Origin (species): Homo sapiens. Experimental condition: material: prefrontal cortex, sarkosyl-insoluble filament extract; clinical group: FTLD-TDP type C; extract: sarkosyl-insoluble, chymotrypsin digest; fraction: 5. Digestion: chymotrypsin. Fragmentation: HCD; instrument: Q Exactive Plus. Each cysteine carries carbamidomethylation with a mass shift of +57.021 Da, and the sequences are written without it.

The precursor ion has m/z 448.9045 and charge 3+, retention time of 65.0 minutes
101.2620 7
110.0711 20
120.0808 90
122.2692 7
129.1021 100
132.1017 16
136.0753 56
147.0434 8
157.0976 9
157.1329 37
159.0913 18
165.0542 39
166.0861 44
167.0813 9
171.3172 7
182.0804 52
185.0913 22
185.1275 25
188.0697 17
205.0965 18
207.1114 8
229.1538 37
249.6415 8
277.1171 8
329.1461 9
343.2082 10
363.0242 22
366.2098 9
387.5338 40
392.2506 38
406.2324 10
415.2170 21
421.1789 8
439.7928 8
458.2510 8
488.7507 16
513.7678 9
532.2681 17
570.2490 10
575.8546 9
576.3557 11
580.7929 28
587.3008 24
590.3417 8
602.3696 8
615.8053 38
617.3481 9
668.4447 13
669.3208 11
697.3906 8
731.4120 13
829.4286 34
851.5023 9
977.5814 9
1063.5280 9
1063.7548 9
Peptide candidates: {"LAPSFPDKQRW": "99%"}
Mods: none; Monoisotopic mass: 1343.6986 Da; Precursor error: -5.2 ppm; Matched intensity: 31%; Cleavages seen: 6 of 10; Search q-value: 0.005; Organism: Homo sapiens
What each peak is: 120.08 (F immonium); 157.13 (a_2); 159.09 (W immonium); 185.13 (b_2); 205.10 (y_1); 387.53 (y_9³⁺); 415.22 (y_6²⁺); 488.75 (y_7²⁺); 532.27 (y_8²⁺); 580.79 (y_9²⁺); 617.35 (y_4); 829.43 (y_6); 1063.53 (y_8)